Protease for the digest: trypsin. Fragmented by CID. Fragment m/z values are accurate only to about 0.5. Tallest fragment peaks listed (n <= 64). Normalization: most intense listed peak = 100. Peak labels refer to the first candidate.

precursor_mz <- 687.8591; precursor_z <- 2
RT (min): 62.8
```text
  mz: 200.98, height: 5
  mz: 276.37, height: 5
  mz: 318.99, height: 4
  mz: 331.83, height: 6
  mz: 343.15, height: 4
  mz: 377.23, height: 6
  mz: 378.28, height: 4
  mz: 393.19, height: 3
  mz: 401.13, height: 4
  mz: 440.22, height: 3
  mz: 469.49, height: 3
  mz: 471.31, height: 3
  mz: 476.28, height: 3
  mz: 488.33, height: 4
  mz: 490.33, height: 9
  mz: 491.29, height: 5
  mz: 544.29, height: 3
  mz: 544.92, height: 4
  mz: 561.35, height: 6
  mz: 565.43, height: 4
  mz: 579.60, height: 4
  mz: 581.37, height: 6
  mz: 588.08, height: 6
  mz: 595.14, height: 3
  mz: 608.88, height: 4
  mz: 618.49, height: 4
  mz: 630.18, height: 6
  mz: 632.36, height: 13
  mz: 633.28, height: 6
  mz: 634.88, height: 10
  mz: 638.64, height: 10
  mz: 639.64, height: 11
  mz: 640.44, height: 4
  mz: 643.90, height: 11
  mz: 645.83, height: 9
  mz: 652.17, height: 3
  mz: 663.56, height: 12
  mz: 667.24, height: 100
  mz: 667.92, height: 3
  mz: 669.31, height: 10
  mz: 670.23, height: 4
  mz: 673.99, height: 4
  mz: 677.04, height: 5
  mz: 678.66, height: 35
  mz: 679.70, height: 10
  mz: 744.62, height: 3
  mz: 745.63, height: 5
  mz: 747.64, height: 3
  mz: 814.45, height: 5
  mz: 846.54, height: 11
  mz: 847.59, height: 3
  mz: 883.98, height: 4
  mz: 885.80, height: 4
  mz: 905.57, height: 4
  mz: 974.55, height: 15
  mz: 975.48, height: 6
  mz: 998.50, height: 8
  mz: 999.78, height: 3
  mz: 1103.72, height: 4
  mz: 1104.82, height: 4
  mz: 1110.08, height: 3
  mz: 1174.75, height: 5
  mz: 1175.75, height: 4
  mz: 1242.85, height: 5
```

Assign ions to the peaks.
  377.23 y3
  490.33 y4
  561.35 y5
  632.36 y6
  846.54 y8
  488.33 y9(2+)
  630.18 b6
  814.45 b8
  998.50 b10
  678.66 parent-H2O(2+)
  633.28 y6 13C
  847.59 y8 13C

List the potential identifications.
AQAEETLAALTEK
How sure: 99%

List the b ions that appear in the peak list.
b6, b8 and b10.

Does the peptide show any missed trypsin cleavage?
No missed cleavages.

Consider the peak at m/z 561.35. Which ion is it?
The peak at m/z 561.35 is y5: the last 5 residues (ALTEK), charge 1+.